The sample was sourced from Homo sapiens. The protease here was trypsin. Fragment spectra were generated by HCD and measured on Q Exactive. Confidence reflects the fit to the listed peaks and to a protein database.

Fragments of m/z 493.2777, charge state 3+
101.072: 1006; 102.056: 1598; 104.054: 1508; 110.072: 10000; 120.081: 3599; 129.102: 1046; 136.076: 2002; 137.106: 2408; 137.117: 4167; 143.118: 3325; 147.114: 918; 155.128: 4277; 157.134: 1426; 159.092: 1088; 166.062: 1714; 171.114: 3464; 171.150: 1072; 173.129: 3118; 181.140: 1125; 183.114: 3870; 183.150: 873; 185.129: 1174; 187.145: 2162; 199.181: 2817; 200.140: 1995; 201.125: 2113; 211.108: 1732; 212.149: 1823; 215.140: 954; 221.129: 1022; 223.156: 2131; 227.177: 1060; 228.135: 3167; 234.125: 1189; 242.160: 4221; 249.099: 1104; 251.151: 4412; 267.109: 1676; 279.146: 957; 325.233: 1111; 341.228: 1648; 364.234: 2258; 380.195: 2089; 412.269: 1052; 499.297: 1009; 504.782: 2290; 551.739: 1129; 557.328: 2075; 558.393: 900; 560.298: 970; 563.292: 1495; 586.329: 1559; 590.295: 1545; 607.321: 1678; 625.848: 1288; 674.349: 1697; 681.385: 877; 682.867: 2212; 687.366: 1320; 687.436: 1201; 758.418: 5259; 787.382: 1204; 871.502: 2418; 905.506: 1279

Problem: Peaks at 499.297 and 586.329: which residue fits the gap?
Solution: gap=87.032; residue=serine (S); residue mass=87.032

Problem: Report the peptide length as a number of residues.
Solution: Peptide length = 14 residues.

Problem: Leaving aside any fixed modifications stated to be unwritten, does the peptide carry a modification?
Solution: Yes. Modification list: a heavy SILAC label on K14.

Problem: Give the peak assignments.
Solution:
  110.072 immonium H
  758.418 y8+
  155.128 y1+
  242.160 y2+
  137.117 y1-H2O+
  228.135 b2+
  871.502 y9+
  504.782 y10++
  682.867 y13++
  380.195 internal LEH
  200.140 a2+
  211.108 b2-NH3+
  674.349 y13-NH3++
  607.321 b5+
  341.228 y3+
  102.056 immonium E
  586.329 y6+
  590.295 b5-NH3+
  625.848 y12++
  412.269 y4+
  499.297 y5+
  560.298 b11-H2O++

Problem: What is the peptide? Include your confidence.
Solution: LNLEHIATSSAVSK(+8.01)
Assignment confidence: secure, 99%

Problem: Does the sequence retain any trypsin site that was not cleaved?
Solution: No missed sites.

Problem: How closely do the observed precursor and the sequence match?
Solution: Computed m/z 493.2749, giving +5.8 ppm error.

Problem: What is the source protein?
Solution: Vacuolar protein sorting-associated protein 35 (VPS35, Q96QK1), residues 383 to 396.